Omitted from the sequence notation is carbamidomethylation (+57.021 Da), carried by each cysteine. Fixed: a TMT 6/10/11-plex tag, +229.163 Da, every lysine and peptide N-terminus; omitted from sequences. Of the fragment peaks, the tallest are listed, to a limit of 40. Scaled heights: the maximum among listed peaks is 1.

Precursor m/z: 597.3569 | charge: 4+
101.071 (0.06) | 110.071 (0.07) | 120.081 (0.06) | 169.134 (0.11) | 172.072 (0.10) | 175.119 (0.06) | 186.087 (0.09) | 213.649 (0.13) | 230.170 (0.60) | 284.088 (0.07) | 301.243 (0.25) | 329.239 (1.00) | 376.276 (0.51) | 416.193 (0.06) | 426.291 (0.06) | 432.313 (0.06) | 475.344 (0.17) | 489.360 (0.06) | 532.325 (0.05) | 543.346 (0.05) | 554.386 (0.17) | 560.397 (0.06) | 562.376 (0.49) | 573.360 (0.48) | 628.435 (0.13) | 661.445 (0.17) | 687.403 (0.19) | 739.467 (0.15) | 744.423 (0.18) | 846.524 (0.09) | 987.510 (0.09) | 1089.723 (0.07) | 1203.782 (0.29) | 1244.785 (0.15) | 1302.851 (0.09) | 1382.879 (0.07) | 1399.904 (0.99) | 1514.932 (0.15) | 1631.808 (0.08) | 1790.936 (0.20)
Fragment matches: 101.071 [immonium Q], 120.081 [immonium F], 172.072 [int(NG)], 186.087 [int(GQ)], 230.170 [tag ion], 301.243 [a1], 329.239 [b1], 376.276 [y1], 416.193 [int(PFNG)], 426.291 [b2], 475.344 [y2], 543.346 [int(KGQ)], 554.386 [int(PVK)], 562.376 [y3], 573.360 [b3], 661.445 [y4], 687.403 [b4], 739.467 [int(PVKGQ)], 744.423 [b5], 846.524 [y6], 987.510 [b7], 1203.782 [y7], 1302.851 [y8], 1382.879 [y9-NH3], 1399.904 [y9], 1514.932 [y10]
Peptide call: VPFNGQDPVKGQVSVK (0.99)
Elemental formula: C100[13C]12H183N24[15N]3O29
Theoretical neutral mass: 2385.3989 Da
Explained intensity: 84%
Bond coverage: 14 of 15
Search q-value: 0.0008
Protein match: Elafin (PI3, P19957)
Organism: Homo sapiens
Precursor neutral mass: 2385.398 Da

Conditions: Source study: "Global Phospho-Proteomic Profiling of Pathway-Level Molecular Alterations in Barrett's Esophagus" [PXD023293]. The sample material stems from Homo sapiens. Biopsies lysed in 8 M urea, homogenized, reduced/alkylated, trypsin digested, TMT-11plex labelled and pooled; offline reverse-phase fractionation (discovery cohort); TiO2 phosphopeptide enrichment; Easy nLC 1200 nanoflow LC on Q Exactive HF-X, HCD; MaxQuant search. The sample: material: esophageal biopsy; multiplexed: Barrett's esophagus, paired adjacent normal and non-Barrett's control biopsies. Proteins were proteolysed with trypsin. Spectra from Q Exactive HF-X. Fragment m/z values are singly charged equivalents where a charge could be assigned, and as recorded otherwise.